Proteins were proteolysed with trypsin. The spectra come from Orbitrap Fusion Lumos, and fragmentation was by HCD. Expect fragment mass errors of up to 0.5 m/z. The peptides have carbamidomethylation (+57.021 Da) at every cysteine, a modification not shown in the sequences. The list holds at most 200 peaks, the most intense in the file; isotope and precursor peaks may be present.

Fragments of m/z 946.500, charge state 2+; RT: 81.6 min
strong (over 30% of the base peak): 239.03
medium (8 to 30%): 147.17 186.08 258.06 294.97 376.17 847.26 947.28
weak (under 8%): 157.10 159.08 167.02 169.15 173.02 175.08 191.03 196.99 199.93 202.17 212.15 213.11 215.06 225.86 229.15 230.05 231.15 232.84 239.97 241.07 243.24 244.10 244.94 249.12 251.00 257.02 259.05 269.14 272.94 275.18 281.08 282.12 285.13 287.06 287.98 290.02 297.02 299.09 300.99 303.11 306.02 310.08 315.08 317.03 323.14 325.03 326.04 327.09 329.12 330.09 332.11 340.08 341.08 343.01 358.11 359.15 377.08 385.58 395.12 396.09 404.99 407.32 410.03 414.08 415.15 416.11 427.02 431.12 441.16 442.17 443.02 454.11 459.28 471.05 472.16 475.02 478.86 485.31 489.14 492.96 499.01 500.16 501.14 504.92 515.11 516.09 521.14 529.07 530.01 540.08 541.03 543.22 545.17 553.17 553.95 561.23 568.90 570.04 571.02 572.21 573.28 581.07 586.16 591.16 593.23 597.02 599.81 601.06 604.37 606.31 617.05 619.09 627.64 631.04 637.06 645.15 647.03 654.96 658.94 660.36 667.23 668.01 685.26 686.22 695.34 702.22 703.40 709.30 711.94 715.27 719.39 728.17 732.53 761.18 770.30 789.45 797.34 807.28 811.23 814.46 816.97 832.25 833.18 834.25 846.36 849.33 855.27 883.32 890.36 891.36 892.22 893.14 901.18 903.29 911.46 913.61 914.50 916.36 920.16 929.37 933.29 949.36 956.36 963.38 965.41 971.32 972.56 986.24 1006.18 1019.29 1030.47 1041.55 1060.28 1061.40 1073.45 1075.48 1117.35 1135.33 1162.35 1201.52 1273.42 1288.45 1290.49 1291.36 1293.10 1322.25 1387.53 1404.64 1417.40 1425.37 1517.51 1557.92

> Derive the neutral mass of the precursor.
First m/z − 1.00728, then × 2: 1890.985 Da.

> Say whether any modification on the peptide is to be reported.
No, none.

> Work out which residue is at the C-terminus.
That is lysine (K).

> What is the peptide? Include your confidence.
GVDGGGKNFTLDELITQK - 99%

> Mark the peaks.
147.17 y1, 275.18 y2, 376.17 y3, 846.36 y7, 157.10 b2, 685.26 b8, 1290.49 b13, 258.06 y2-NH3, 667.23 b8-H2O, 814.46 b9-H2O, 415.15 a6

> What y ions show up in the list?
y1, y2, y3 and y7.

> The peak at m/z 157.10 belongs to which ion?
mz=157.10; ion=b2; description=the first 2 residues (GV), charge 1+

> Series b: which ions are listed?
b2, b8 and b13.

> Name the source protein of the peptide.
Uncharacterized protein ORF127 (ORF127, F1D1F0, Vibrio phage), residues 328 to 345.